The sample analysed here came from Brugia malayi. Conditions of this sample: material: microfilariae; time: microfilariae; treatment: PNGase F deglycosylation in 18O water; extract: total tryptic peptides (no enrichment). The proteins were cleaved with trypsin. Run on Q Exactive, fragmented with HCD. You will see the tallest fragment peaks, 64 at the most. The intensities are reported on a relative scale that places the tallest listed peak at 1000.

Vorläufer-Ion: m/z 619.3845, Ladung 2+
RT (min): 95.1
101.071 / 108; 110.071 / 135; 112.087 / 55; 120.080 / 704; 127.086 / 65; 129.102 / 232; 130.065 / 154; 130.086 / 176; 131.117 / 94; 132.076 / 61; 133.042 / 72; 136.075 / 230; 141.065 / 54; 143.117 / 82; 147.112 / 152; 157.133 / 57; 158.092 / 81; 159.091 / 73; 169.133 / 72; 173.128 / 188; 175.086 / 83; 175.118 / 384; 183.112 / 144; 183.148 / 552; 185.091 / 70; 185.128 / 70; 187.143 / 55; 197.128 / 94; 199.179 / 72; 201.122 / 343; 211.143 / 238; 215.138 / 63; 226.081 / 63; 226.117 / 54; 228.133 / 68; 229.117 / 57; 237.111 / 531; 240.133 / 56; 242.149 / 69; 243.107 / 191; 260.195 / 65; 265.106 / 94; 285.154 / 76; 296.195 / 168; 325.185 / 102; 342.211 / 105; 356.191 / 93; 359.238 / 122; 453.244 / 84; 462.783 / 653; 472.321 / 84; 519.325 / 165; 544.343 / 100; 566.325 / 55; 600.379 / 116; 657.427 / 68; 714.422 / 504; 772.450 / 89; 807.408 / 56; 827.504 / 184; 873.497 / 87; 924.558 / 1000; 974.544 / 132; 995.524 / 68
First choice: LSLPINQIALR
Match confidence: confident, 99%
PTMs: none
Elemental formula: C56H100N16O15
Monoisotopic mass: 1236.7554 Da
Precursor error: -0.8 ppm
Protein match: very-long-chain enoyl-CoA reductase (Bma-art-1, A0A0K0J501)
Protein positions: 41-51
Species: Brugia malayi
Order taken from the database: L1-S2, A9-L10
Fragment matches: 924.56 -> y8; 462.78 -> y8^2; 183.15 -> int LP-CO; 714.42 -> y6; 175.12 -> y1; 201.12 -> b2; 211.14 -> int LP; 243.11 -> int NQ; 173.13 -> a2; 827.50 -> y7; 296.20 -> b3-H2O; 519.33 -> y9^2; 183.11 -> b2-H2O; 359.24 -> y3; 600.38 -> y5; 101.07 -> imm(Q); 342.21 -> y3-NH3; 325.19 -> int PIN; 356.19 -> int INQ; 453.24 -> int PINQ; 472.32 -> y4; 158.09 -> y1-NH3; 185.13 -> int IA; 242.15 -> int QI; 228.13 -> int IN; 157.13 -> int IA-CO; 566.33 -> int PINQI; 112.09 -> imm(R-NH3)